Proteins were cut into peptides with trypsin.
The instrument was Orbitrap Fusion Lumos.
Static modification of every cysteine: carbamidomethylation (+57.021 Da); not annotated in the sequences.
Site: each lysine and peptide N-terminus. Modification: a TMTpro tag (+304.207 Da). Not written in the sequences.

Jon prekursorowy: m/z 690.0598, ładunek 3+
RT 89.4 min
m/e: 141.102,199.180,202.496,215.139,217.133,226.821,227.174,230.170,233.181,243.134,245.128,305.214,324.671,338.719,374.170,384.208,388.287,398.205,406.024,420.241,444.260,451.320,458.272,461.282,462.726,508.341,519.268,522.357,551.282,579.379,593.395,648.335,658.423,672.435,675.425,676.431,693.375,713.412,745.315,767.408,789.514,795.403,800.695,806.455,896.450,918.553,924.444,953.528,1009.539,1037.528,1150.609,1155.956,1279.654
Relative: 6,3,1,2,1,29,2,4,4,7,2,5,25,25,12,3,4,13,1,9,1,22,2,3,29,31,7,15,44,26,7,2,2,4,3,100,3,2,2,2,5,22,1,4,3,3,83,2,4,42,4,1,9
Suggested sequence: DMPFELIEIPAGK (99%)
PTMs: only the fixed ones | Elemental formula: C83[13C]14H156N16[15N]4O26S | Monoisotopic mass: 2067.1571 Da | Matched intensity: 73% | Cleavages seen: 12 of 12 | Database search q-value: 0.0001 | Order not shown by the fragments: none
Identified fragments: 199.18 = int(LI-28); 215.14 = int(EL-28); 217.13 = int(PF-28); 227.17 = int(LI); 243.13 = int(EL); 245.13 = int(PF); 305.21 = cleaved tag; 338.72 = y4^2+; 374.17 = int(PFE); 420.24 = b1; 451.32 = y1; 508.34 = y2; 551.28 = b2; 579.38 = y3; 648.34 = b3; 658.42 = y4-18; 676.43 = y4; 767.41 = a4; 789.51 = y5; 795.40 = b4; 896.45 = a5; 918.55 = y6; 924.44 = b5; 1009.54 = a6; 1037.53 = b6; 1150.61 = b7; 1279.65 = b8